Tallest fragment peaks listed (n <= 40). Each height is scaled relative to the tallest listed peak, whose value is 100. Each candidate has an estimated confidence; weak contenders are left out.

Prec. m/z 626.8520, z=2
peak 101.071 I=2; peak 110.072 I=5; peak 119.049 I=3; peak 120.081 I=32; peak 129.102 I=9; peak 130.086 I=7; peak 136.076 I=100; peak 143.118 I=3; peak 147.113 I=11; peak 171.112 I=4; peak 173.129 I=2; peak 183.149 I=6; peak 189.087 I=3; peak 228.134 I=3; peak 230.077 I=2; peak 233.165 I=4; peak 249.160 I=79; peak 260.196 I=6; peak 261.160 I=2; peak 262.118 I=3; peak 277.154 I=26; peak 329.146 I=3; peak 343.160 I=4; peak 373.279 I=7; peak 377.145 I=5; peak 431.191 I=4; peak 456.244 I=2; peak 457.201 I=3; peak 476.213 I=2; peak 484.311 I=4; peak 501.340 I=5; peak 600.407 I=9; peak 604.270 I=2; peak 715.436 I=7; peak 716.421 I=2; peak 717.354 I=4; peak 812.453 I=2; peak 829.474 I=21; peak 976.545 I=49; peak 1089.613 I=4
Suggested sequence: YLFNDVQLLK (confidence 99%)
Calculated monoisotopic mass: 1251.6863 Da
Observed mass: 1251.689 Da
Order taken from the database: Y1-L2
Matched peaks: 136.076 = Imm-Y, 249.160 = a2, 976.545 = y8, 120.081 = Imm-F, 277.154 = b2, 829.474 = y7, 147.113 = y1, 129.102 = y1-H2O, 600.407 = y5, 373.279 = y3, 130.086 = y1-NH3, 715.436 = y6, 260.196 = y2, 377.145 = internal-FND, 501.340 = y4, 343.160 = internal-DVQ, 484.311 = y4-NH3, 233.165 = internal-LF-CO, 329.146 = internal-NDV, 262.118 = internal-FN, 228.134 = internal-VQ, 457.201 = internal-NDVQ, 261.160 = internal-LF, 476.213 = internal-FNDV, 101.071 = Imm-Q, 812.453 = y7-NH3, 456.244 = internal-DVQL, 230.077 = internal-ND

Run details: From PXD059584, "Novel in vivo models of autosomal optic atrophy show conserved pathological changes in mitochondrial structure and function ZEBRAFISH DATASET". Origin (species): Danio rerio. Recorded for this sample: material: larval heads. Digestion was done with trypsin. Spectra from Q Exactive. Note that fragments of known charge are reported as if singly charged.